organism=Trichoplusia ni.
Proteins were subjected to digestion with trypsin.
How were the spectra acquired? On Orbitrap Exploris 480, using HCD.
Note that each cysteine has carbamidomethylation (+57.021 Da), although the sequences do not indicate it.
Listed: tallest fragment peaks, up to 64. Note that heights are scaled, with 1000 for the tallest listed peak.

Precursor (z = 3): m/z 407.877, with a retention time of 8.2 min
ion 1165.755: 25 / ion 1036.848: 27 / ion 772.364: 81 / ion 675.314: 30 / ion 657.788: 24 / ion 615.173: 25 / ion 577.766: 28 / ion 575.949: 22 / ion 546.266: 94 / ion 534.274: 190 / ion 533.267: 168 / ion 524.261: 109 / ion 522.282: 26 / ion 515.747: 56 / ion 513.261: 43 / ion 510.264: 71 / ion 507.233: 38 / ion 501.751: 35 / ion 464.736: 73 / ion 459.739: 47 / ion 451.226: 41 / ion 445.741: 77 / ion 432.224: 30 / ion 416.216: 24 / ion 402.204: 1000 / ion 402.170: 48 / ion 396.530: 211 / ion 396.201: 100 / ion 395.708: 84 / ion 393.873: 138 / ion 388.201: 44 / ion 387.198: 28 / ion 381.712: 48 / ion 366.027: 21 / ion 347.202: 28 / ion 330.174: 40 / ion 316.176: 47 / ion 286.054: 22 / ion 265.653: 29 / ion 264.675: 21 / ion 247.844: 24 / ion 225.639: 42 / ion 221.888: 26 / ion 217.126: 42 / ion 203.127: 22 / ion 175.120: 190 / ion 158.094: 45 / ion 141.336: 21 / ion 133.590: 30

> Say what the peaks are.
- 175.120: y1
- 432.224: y3
- 546.266: y4
- 675.314: y5
- 772.364: y6
- 464.736: y7^2
- 225.639: b3^2
- 395.708: b6^2
- 459.739: b7^2
- 524.261: b8^2
- 158.094: y1-17
- 534.274: y8-17^2
- 217.126: b3-17^2
- 265.653: b4-17^2
- 330.174: b5-17^2
- 387.198: b6-17^2
- 451.226: b7-17^2
- 515.747: b8-17^2
- 402.204: prec-17^3

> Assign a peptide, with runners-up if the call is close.
1. HRRPENQER (very high, 99%)

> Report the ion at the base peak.
The signal at m/z 402.204 corresponds to prec-17^3, namely the whole peptide after loss of ammonia.